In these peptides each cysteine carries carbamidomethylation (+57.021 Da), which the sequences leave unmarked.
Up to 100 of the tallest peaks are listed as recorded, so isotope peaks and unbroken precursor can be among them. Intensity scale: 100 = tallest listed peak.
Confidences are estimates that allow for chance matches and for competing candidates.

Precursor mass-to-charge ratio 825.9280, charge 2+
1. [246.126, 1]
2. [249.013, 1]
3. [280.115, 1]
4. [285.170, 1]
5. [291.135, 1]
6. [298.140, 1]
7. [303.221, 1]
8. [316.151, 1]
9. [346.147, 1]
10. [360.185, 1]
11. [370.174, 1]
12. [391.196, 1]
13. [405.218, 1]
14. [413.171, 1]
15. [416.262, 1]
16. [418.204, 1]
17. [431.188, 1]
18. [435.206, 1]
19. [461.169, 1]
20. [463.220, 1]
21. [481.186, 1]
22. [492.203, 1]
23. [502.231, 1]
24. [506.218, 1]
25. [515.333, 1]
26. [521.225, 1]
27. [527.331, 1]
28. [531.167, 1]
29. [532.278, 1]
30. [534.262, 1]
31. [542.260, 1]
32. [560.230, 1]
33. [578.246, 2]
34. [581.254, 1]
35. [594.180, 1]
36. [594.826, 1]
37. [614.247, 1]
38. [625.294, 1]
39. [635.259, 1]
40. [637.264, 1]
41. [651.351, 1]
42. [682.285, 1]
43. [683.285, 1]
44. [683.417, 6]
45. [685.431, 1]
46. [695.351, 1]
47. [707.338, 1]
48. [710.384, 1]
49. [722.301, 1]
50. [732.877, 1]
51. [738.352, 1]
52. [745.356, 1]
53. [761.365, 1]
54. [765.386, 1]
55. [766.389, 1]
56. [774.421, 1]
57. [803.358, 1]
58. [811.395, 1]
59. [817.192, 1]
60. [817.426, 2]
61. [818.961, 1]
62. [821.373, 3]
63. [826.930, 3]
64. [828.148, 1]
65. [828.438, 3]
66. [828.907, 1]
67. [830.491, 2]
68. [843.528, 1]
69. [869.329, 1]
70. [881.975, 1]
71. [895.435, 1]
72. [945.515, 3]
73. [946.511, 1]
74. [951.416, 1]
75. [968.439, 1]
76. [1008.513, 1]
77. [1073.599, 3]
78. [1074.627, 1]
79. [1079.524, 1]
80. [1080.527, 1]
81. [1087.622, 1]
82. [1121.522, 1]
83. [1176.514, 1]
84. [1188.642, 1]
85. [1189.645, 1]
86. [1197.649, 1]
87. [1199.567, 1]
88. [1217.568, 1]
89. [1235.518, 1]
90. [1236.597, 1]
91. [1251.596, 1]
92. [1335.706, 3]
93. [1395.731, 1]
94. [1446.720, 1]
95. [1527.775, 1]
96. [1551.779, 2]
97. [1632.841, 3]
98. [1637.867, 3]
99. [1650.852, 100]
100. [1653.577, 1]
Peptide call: VSEFDKDFPAVIQR (prob. 99%)
PTMs: none; Chemical formula: C75H115N19O23; Mass error: +0.1 ppm; Bond coverage: 10 of 13; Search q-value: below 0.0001; Taxon: Flavobacterium johnsoniae; Order not fixed by the main ion series: P9-A10, I12-R14
Annotated peaks:
1650.85  p
683.42  y6
945.52  y8
1335.71  y11
1073.60  y9
821.37  b7
830.49  y7
578.25  b5
1551.78  y13
968.44  b8
416.26  y3
732.88  y12++
803.36  b7-H2O
946.51  y8 iso1
1188.64  y10
515.33  y4
463.22  b4
316.15  b3
1189.65  y10 iso1
594.83  y10++
298.14  b3-H2O
951.42  b8-NH3
391.20  int. FDK
560.23  b5-H2O
1446.72  y12-H2O

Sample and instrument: This sample is of Flavobacterium johnsoniae origin. Protease: trypsin. Instrument | timsTOF Pro.